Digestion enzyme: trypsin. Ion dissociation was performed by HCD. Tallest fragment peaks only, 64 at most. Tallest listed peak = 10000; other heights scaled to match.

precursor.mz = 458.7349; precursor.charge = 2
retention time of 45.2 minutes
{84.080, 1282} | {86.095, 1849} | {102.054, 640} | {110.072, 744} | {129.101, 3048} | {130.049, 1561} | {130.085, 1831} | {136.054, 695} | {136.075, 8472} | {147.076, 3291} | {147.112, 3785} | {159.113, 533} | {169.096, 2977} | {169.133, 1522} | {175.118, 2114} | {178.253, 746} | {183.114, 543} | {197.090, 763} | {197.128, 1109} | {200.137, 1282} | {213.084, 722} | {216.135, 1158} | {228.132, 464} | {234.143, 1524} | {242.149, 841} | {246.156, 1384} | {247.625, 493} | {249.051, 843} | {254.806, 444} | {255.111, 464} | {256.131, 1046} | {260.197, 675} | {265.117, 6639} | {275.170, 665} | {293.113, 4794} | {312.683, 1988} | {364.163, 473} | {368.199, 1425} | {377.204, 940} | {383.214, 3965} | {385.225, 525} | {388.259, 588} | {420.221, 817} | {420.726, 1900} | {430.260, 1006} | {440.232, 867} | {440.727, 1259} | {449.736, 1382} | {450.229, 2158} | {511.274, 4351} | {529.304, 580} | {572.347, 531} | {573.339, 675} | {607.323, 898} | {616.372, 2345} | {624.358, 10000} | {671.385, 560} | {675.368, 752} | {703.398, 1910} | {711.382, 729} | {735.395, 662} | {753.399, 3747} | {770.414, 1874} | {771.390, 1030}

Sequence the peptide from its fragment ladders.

With m/z 458.7349 and charge 2+, the precursor has a neutral mass of 915.455 Da.

y-ion ladder, read starting at the C-terminus, from H2O plus a proton (19.018):
y1 175.118: +156.100 = R
y2 246.156: +71.038 = A
y3 383.214: +137.058 = H
y4 511.274: +128.060 = Q
y5 624.358: +113.084 = L/I
y6 753.399: +129.041 = E
Going from the last y ion to the whole peptide (MH+): 163.06 = Y

The matched peptide reads YELQHAR and has a calculated mass of 915.456 Da. The mass differences alone cannot distinguish L from I.

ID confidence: 99%
Peak assignments: {"y5": 624.358, "immonium Y": 136.075, "a2": 265.117, "b2": 293.113, "y4": 511.274, "y3": 383.214, "y6": 753.399, "precursor-NH3(2+)": 450.229, "y1": 175.118, "y5(2+)": 312.683, "immonium L/I": 86.095, "y6-H2O(2+)": 368.199, "y2": 246.156, "precursor-H2O(2+)": 449.736, "y6(2+)": 377.204, "y5-NH3": 607.323, "internal-LQ": 242.149, "immonium H": 110.072, "y6-H2O": 735.395, "immonium E": 102.054, "y4-NH3(2+)": 247.625}